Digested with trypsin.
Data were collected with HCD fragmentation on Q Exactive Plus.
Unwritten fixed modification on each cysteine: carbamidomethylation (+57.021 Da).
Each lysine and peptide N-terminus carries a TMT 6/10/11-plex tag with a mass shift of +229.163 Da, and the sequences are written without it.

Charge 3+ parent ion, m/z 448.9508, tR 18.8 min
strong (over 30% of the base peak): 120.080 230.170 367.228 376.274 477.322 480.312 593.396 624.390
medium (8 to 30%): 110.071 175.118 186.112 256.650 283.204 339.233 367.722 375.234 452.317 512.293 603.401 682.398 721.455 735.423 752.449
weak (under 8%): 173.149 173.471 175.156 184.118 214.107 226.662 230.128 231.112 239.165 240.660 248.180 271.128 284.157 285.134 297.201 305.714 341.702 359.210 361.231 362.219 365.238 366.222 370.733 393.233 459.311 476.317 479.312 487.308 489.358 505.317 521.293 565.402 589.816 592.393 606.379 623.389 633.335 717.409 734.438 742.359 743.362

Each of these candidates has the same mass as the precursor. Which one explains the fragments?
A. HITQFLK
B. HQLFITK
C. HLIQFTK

Selected: C, HLIQFTK.

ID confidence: high, 99%
Peak assignments: 376.274: y1, 477.322: y2, 239.165: y2^2, 624.390: y3, 752.449: y4, 367.228: b1, 184.118: b1^2, 480.312: b2, 240.660: b2^2, 593.396: b3, 297.201: b3^2, 721.455: b4, 361.231: b4^2, 459.311: y2-H2O, 606.379: y3-H2O, 734.438: y4-H2O, 735.423: y4-NH3, 367.722: y4-H2O^2, 339.233: a1, 452.317: a2, 565.402: a3, 110.071: imm. H, 120.080: imm. F, 230.170: whole tag